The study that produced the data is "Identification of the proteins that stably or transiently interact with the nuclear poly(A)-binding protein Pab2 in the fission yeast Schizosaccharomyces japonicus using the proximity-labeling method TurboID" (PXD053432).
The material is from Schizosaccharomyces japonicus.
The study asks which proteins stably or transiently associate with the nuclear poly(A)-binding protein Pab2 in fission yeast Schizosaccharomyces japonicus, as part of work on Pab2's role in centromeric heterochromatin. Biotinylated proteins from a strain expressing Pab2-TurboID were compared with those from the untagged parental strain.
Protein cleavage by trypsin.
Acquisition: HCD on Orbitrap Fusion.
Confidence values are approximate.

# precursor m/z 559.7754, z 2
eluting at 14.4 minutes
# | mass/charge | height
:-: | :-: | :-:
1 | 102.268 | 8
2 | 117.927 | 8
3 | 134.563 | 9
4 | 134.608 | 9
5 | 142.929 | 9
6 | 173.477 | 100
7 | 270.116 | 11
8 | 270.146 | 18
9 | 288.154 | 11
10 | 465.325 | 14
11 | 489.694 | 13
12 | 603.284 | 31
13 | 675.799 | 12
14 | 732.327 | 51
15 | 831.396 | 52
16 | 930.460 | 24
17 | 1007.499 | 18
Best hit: TSVVEAQGDGR [strong]
Precursor error: -0.1 ppm
Intensity explained: 47%
Protein match: Thioredoxin reductase (trr1, B6K4U0)
Species: Schizosaccharomyces japonicus
Measured neutral mass: 1117.536 Da
Specificity: one end was not made by the enzyme
Order taken from the database: T1-S2, A6-R11
Ion assignments: b3-H2O 270.146, b3 288.154, y6 603.284, y7 732.327, y8 831.396, y9 930.460